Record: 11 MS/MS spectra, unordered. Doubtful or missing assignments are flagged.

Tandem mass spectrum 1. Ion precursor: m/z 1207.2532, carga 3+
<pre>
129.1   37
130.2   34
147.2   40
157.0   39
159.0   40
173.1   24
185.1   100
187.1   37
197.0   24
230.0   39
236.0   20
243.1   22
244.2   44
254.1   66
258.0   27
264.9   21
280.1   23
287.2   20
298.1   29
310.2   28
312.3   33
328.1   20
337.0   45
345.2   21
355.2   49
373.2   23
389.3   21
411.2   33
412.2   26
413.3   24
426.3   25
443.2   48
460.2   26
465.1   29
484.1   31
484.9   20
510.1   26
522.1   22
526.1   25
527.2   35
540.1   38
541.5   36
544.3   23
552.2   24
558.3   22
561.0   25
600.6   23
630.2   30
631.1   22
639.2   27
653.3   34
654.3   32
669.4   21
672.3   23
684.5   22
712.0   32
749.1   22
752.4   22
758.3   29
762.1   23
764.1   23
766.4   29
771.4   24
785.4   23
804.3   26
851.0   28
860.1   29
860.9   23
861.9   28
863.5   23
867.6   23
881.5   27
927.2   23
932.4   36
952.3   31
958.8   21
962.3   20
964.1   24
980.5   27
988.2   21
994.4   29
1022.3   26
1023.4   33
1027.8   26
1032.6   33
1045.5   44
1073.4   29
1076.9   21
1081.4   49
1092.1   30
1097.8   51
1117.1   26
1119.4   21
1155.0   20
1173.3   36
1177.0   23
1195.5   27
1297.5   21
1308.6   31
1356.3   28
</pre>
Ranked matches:
1) SPSTPVDPEKQWNLTSPSEETLNEGELLEYTK selected as M+1	high
Molecular formula: C158H244N38O59
Share of listed intensity explained: 24%
Precursor neutral mass: 3618.738 Da (M+1 peak)
Peak labels: 129.1: y1-H2O | 147.2: y1 | 157.0: a2 | 159.0: imm(W) | 185.1: b2 | 244.2: a3 | 254.1: b3-H2O | 373.2: b4 | 411.2: y3 | 540.1: y4 | 541.5: y9(2+) | 653.3: y5 | 766.4: y6 | 952.3: y8 | 1076.9: y19(2+) or y28-H2O(3+) | 1081.4: y9 | 1195.5: y10 | 1308.6: y11

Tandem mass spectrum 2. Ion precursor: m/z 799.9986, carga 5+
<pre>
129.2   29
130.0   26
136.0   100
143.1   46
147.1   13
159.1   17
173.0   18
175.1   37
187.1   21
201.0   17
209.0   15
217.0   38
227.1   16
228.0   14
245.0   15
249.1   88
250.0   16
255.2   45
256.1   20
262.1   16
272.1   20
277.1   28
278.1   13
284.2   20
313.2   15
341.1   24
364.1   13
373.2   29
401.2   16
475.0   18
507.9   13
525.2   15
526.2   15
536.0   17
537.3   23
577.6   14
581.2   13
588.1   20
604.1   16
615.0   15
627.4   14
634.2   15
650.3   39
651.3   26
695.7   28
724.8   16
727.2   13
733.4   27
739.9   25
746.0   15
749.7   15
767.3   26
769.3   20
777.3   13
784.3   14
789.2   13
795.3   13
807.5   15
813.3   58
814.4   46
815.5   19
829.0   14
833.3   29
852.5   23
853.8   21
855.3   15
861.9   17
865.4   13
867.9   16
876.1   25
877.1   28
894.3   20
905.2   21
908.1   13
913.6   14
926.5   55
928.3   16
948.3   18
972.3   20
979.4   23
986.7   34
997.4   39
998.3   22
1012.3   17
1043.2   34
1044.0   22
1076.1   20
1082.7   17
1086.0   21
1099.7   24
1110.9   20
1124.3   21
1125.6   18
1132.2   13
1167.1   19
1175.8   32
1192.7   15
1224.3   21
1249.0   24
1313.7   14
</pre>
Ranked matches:
1) IYSLSSNKPQRPVFSHENIQ[+0.9840]GGGEPFQALYNYTPR	very low
2) IYSLSSNKPQRPVFSHENIQGGGEPFQALYNYTPR selected as M+1	very low
3) IYSLSSN[+0.9840]KPQRPVFSHENIQGGGEPFQALYNYTPR	very low
4) IYSLSSNKPQ[+0.9840]RPVFSHENIQGGGEPFQALYNYTPR	very low
Precursor neutral mass: 3994.957 Da
Peak labels, taking the likeliest candidate: 136.0: imm(Y) | 175.1: y1 | 249.1: a2 | 272.1: y2 | 277.1: b2 | 364.1: b3 | 373.2: y3 | 650.3: y5 | 795.3: y6-H2O | 813.3: y6 | 865.4: a8 | 926.5: y7 | 997.4: y8 | 998.3: y8 isotope | 1043.2: b18(2+) | 1099.7: b19(2+) | 1125.6: y9 | 1192.7: b21(2+)

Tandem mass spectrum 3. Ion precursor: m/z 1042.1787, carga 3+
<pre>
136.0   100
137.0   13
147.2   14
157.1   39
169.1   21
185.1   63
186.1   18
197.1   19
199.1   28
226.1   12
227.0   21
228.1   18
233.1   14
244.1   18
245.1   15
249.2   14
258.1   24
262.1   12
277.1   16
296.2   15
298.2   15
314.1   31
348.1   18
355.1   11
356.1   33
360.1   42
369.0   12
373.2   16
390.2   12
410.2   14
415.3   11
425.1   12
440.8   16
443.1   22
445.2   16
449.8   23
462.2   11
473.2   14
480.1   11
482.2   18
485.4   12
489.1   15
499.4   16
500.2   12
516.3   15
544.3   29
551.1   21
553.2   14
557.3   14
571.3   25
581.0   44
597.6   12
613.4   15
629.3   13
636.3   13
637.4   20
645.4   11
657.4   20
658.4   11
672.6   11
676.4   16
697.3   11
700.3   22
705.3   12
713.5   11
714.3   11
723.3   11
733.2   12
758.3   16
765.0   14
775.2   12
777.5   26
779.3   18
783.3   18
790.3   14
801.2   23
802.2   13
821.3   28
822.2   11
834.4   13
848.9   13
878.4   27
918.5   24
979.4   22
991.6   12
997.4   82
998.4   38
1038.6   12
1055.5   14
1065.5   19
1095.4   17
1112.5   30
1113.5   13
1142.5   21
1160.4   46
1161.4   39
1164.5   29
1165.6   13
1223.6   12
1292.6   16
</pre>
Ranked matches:
1) SPEEGAETPVYLALLPSGAEGPHGQFVQDK selected as M+1	moderate
2) SPEEGAETPVYLALLPSGAEGPHGQ[+0.9840]FVQDK	very low
Precursor neutral mass: 3123.514 Da (M+1 peak)
Peak labels, taking the likeliest candidate: 136.0: imm(Y) | 147.2: y1 | 157.1: a2 | 185.1: b2 | 244.1: y2-H2O | 262.1: y2 | 314.1: b3 | 373.2: y3-NH3 | 390.2: y3 | 425.1: b4-H2O | 443.1: b4 | 489.1: y4 | 553.2: b6-H2O | 571.3: b6 | 636.3: y5 | 700.3: b7 | 777.5: y15(2+) | 783.3: b8-H2O | 821.3: y7 | 822.2: y7 isotope | 834.4: b16(2+) or y16(2+) | 979.4: b10-H2O | 997.4: b10 | 998.4: b10 isotope | 1055.5: y9 | 1112.5: y10 | 1142.5: b11-H2O | 1160.4: b11 | 1161.4: b11 isotope

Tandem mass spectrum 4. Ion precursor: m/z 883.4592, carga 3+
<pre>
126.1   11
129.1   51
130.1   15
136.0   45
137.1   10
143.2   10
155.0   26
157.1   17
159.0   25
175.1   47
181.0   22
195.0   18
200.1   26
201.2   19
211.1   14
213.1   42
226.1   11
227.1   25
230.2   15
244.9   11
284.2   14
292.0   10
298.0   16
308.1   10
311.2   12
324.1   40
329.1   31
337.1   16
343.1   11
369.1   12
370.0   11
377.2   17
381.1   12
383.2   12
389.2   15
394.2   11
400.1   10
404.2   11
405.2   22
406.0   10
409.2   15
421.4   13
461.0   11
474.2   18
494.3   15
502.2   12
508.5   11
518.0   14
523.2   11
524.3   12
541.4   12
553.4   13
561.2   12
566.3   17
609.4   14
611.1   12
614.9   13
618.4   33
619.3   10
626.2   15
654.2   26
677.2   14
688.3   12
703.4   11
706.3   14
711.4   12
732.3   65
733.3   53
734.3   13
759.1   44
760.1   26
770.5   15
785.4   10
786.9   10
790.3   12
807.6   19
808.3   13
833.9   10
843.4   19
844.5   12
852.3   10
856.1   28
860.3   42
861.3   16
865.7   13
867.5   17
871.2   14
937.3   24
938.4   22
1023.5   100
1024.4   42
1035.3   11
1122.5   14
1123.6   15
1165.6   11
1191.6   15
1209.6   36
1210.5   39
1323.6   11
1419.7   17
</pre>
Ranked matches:
1) AKEPDIGPEPPPPLSVYQNGTATIR selected as M+1	moderate
2) AKEPDIGPEPPPPLSVYQN[+0.9840]GTATIR	very low
Precursor neutral mass: 2647.356 Da (M+1 peak)
Peak labels, taking the likeliest candidate: 136.0: imm(Y) | 157.1: y1-H2O | 175.1: y1 | 200.1: b2 | 329.1: b3 | 389.2: y3 | 523.2: b5-H2O | 561.2: y5 | 566.3: b11(2+) | 614.9: b12(2+) | 618.4: y6 | 619.3: y6 isotope | 711.4: b7 | 732.3: y7 | 759.1: y14(2+) | 790.3: b8-H2O | 807.6: y15(2+) | 843.4: y8-NH3 | 844.5: y8-NH3 isotope | 856.1: y16(2+) | 860.3: y8 | 861.3: y8 isotope | 937.3: b9 | 1023.5: y9 | 1024.4: y9 isotope | 1122.5: y10 | 1191.6: y11-H2O | 1209.6: y11 | 1210.5: b12-H2O | 1419.7: y13

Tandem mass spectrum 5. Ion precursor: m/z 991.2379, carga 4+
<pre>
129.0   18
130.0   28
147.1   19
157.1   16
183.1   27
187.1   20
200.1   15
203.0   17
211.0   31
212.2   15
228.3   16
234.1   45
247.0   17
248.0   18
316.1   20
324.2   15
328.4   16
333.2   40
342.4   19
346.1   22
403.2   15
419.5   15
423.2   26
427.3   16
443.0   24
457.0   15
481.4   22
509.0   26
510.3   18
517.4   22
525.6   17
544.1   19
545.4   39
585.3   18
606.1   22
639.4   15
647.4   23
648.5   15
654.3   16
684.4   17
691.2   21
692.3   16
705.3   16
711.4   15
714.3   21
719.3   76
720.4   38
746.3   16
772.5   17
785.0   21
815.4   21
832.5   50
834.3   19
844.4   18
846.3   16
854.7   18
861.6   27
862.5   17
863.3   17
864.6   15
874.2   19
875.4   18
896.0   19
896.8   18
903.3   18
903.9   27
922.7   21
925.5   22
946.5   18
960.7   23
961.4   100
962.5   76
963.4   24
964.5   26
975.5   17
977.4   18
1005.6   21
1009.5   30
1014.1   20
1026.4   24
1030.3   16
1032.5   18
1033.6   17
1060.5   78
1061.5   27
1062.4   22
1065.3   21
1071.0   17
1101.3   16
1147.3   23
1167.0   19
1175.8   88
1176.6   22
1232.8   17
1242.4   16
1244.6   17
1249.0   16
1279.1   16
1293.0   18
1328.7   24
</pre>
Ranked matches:
1) NGRDYIIEVMDSSMPLIGEHVEEDKQLMADLVVSK selected as M+1	moderate
2) NGRDYIIEVMDSSMPLIGEHVEEDKQ[+0.9840]LMADLVVSK	very low
Precursor neutral mass: 3960.922 Da (M+1 peak)
Peak labels, taking the likeliest candidate: 129.0: y1-H2O | 147.1: y1 | 234.1: y2 | 333.2: y3 | 481.4: b8(2+) | 545.4: y5 | 606.1: b5 | 714.3: y7-NH3 or y19(3+) | 719.3: b6 | 720.4: b6 isotope | 832.5: b7 | 862.5: y8 | 961.4: b8 | 962.5: b8 isotope | 975.5: y9 | 1014.1: y18(2+) | 1032.5: a9 | 1060.5: b9 | 1061.5: b9 isotope | 1071.0: y19(2+) | 1175.8: y21(2+)

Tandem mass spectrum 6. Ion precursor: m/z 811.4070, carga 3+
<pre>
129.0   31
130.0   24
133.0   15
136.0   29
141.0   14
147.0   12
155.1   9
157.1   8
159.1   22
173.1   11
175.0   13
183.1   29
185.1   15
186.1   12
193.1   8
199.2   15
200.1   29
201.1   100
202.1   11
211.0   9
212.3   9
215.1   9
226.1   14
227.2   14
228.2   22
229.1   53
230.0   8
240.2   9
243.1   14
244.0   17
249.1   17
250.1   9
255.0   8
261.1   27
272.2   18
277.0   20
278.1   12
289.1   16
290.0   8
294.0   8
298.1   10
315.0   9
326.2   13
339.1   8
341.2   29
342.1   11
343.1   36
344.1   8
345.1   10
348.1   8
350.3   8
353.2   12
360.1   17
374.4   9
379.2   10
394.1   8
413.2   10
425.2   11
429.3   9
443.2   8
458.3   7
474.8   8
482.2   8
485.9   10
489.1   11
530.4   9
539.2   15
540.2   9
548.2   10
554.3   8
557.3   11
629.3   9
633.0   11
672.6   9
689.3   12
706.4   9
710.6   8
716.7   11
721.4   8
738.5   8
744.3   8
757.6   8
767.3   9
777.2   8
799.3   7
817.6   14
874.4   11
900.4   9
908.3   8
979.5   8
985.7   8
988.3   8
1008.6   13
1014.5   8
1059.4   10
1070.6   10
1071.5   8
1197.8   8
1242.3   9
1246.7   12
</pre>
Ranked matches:
1) DLNLC[+57.0215]QAELEADLEKVETVNK selected as M+1	very high
Molecular formula: C102H171N27O39S
Share of listed intensity explained: 27%
Precursor neutral mass: 2431.199 Da (M+1 peak)
Peak labels: 129.0: y1-H2O | 147.0: y1 | 201.1: a2 | 229.1: b2 | 261.1: y2 | 343.1: b3 | 360.1: y3 | 443.2: y4-H2O | 530.4: y9(2+) | 629.3: b11(2+) | 689.3: y6 | 744.3: b6 | 817.6: y7 | 908.3: y16(2+) | 988.3: y17(2+) | 1059.4: y9

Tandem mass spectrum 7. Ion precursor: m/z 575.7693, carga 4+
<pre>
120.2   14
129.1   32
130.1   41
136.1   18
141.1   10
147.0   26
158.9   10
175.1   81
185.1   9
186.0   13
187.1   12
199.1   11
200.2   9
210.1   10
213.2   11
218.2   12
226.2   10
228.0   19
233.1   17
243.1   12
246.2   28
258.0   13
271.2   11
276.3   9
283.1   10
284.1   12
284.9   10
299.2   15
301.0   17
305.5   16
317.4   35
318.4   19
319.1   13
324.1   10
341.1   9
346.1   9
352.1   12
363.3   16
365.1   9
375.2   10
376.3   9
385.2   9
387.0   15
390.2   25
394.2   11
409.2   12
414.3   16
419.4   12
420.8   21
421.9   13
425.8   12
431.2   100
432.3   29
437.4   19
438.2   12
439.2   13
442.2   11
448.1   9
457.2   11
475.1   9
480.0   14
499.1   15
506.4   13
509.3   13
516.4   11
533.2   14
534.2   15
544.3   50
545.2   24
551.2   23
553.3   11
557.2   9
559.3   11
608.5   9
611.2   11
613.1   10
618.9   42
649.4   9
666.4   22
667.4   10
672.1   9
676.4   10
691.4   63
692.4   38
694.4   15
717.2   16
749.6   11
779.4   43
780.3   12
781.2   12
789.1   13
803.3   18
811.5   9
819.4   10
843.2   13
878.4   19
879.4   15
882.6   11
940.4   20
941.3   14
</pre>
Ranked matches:
1) SMSMNDLVQSMVLAGGQWTGST	moderate
Precursor neutral mass: 2299.048 Da
Peak labels: 120.2: y1 | 365.1: y4 | 551.2: y5 or b5 | 666.4: b6 | 667.4: b6 isotope | 779.4: b7 | 780.3: b7 isotope | 811.5: b16(2+) | 878.4: b8

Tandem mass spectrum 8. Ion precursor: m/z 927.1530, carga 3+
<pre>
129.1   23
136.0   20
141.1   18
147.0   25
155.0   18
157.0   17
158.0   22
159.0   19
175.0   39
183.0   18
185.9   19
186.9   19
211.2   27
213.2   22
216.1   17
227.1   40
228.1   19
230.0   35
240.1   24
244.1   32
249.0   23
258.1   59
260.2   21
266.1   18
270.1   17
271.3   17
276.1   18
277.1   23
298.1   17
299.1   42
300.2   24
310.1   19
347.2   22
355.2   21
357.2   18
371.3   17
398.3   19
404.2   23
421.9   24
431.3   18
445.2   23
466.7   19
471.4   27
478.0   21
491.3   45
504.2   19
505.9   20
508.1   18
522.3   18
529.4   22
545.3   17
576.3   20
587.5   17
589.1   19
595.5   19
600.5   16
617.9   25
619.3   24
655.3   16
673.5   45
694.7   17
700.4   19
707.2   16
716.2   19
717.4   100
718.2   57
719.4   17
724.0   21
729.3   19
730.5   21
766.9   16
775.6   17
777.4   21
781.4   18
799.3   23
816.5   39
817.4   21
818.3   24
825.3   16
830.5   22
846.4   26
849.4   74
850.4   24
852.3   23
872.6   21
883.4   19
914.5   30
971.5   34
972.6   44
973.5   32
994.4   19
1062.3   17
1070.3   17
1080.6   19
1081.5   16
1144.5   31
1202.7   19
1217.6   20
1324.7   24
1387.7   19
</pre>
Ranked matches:
1) SSTVGPTHLLSHQINSFGVVPESGSLK selected as M+1	high
Molecular formula: C122H196N34O40
Share of listed intensity explained: 33%
Precursor neutral mass: 2778.437 Da (M+1 peak)
Peak labels: 129.1: y1-H2O | 147.0: y1 or a2 | 157.0: b2-H2O | 175.0: b2 | 258.1: b3-H2O | 260.2: y2 | 276.1: b3 | 347.2: y3 or a4 | 404.2: y4 | 491.3: y5 | 673.5: b13(2+) | 700.4: y7-NH3 | 717.4: y7 | 718.2: y7 isotope | 781.4: y15(2+) | 816.5: y8 | 817.4: y8 isotope | 830.5: b16(2+) | 972.6: y10 | 973.5: y10 isotope | 1080.6: b11 | 1081.5: b11 isotope | 1144.5: b22(2+) | 1202.7: y23(2+) | 1217.6: b12

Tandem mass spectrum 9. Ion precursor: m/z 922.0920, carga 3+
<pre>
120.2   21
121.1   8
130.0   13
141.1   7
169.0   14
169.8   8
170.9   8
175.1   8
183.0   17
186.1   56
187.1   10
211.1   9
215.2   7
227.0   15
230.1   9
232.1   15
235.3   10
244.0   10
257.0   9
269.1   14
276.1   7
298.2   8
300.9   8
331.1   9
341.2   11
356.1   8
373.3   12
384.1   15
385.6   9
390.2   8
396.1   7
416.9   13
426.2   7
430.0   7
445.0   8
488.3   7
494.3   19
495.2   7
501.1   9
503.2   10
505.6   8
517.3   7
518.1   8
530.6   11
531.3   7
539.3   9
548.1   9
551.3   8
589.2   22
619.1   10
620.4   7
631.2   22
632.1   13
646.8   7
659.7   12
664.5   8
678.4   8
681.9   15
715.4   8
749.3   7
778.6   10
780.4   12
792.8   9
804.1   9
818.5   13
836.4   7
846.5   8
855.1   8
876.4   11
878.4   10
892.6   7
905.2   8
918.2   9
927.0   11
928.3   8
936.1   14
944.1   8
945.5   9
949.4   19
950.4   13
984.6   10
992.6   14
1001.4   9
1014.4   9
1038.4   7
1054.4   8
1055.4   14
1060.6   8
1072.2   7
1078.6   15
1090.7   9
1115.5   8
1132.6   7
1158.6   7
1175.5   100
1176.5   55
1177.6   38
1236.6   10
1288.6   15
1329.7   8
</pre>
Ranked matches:
1) ANAPGNDFQGNNGAFLPENGFHYVGR selected as M+1	very low
2) ANAPGNDFQGNN[+0.9840]GAFLPENGFHYVGR	very low
3) ANAPGN[+0.9840]DFQGNNGAFLPENGFHYVGR	very low
4) ANAPGNDFQ[+0.9840]GNNGAFLPENGFHYVGR	very low
Precursor neutral mass: 2763.254 Da (M+1 peak)
Peak labels, taking the likeliest candidate: 120.2: imm(F) | 169.0: b2-NH3 | 175.1: y1 | 186.1: b2 | 232.1: y2 | 257.0: b3 | 331.1: y3 | 494.3: y4 | 495.2: y4 isotope | 503.2: y13(3+) | 631.2: y5 | 949.4: y8 | 950.4: y8 isotope | 984.6: b20-H2O(2+) | 1078.6: y9 | 1158.6: y10-NH3 | 1175.5: y10 | 1176.5: y10 isotope | 1288.6: y11

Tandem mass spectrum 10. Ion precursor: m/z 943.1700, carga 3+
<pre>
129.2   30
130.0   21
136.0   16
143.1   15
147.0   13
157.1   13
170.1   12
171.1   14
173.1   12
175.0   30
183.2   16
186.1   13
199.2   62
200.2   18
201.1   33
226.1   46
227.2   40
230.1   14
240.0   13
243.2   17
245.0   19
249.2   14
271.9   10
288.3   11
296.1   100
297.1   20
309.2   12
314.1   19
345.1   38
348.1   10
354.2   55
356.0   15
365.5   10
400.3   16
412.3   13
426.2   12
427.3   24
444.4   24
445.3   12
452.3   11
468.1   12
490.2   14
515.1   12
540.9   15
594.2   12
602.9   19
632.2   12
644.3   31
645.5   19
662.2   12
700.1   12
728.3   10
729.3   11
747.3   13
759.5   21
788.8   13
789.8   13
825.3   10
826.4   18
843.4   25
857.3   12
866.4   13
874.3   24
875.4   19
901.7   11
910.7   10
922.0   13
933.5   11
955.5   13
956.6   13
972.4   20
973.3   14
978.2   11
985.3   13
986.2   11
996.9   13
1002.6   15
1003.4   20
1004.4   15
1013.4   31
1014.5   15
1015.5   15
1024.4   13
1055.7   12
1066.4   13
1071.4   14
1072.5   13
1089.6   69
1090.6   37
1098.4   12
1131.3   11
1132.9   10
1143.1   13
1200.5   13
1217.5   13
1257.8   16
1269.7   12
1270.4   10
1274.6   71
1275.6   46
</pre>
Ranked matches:
1) ISILPQKPYNDIGIGQSQDDSIVGLR selected as M+1	high
Molecular formula: C124H204N34O41
Share of listed intensity explained: 37%
Precursor neutral mass: 2826.488 Da (M+1 peak)
Peak labels: 136.0: imm(Y) | 157.1: y1-H2O | 173.1: a2 or y3(2+) | 175.0: y1 | 183.2: b2-H2O | 201.1: b2 | 288.3: y2 | 296.1: b3-H2O | 314.1: b3 | 345.1: y3 | 426.2: y4-H2O | 427.3: b4 | 444.4: y4 | 644.3: y6 | 759.5: y7 | 874.3: y8 | 1002.6: y9 | 1089.6: y10 | 1090.6: y10 isotope | 1200.5: y22(2+) or y11-NH3 | 1217.5: y11 | 1269.7: b11 | 1270.4: b24(2+) | 1274.6: y12 | 1275.6: y12 isotope

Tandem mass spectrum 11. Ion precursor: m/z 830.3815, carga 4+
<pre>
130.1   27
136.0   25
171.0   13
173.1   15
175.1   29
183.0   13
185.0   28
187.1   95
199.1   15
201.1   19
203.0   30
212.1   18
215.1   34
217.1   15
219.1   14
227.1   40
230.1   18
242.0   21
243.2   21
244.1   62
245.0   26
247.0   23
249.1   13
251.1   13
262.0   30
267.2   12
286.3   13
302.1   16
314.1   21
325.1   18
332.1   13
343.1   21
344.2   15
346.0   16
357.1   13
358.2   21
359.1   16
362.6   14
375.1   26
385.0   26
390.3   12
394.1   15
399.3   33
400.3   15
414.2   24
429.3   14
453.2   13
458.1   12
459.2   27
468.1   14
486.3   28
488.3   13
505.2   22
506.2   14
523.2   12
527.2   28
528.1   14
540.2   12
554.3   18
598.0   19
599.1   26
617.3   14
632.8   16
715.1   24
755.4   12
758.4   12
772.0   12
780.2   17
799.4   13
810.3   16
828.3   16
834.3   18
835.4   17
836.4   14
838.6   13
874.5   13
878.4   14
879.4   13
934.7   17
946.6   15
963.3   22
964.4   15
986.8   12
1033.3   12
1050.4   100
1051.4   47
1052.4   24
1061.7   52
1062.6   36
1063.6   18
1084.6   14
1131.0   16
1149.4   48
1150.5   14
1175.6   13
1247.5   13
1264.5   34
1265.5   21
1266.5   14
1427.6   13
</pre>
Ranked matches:
1) TTEATLQTIQDMVTIEDYDVSEC[+57.0215]FQHSR selected as M+1	very high
Molecular formula: C139H217N37O53S2
Share of listed intensity explained: 33%
Precursor neutral mass: 3317.497 Da (M+1 peak)
Peak labels: 136.0: imm(Y) | 175.1: y1 | 185.0: b2-H2O | 203.0: b2 | 244.1: y2-H2O | 262.0: y2 | 314.1: b3-H2O | 332.1: b3 | 399.3: y3 | 527.2: y4 | 528.1: y4 isotope | 617.3: b6 | 632.8: y10(2+) | 828.3: b8-H2O | 834.3: y6 | 963.3: y7 | 964.4: y7 isotope | 1050.4: y8 | 1051.4: y8 isotope | 1149.4: y9 | 1150.5: y9 isotope | 1247.5: y10-NH3 | 1264.5: y10 | 1265.5: y10 isotope | 1427.6: y11

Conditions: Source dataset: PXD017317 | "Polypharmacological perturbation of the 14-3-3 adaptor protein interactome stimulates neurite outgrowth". The sample was taken from Rattus norvegicus. The peptides result from digestion with trypsin. Which instrument? Orbitrap Fusion. Expect fragment mass errors of up to 0.5 m/z.